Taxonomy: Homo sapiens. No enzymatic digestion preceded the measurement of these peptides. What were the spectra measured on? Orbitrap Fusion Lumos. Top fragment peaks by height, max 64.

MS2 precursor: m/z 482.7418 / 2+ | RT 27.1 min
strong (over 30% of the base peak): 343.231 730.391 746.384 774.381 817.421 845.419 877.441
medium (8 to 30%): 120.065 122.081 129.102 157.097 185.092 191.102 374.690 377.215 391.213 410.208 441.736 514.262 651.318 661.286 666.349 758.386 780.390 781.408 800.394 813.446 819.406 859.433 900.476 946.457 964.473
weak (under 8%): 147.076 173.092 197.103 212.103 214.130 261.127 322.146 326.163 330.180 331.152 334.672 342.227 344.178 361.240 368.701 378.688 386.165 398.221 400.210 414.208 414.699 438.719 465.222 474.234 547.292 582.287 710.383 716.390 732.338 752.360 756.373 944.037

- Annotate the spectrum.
  y1 +T at 120.065; y2 +A at 191.102; y6 at 666.349; y7 +N at 780.390; y8 +P at 877.441; b2 +SP at 185.092; b4 +NS at 386.165; b5 +K at 514.262; b6(2+) +M(ox) at 331.152; b7 +L at 774.381; b8 +A at 845.419; y2-H2O at 173.092; y7-CH4SO at 716.390; y8-CH4SO at 813.446; y8-H2O at 859.433; b6-H2O(2+) at 322.146; b7-CH4SO at 710.383; b7-H2O at 756.373; b7-H2O(2+) at 378.688; b8-H2O(2+) at 414.208; b8-NH3(2+) at 414.699; a2 at 157.097; a7 at 746.384; a8 at 817.421; prec at 964.473; internal NSK at 330.180

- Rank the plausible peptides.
  SPNSKM(ox)LAT, 99%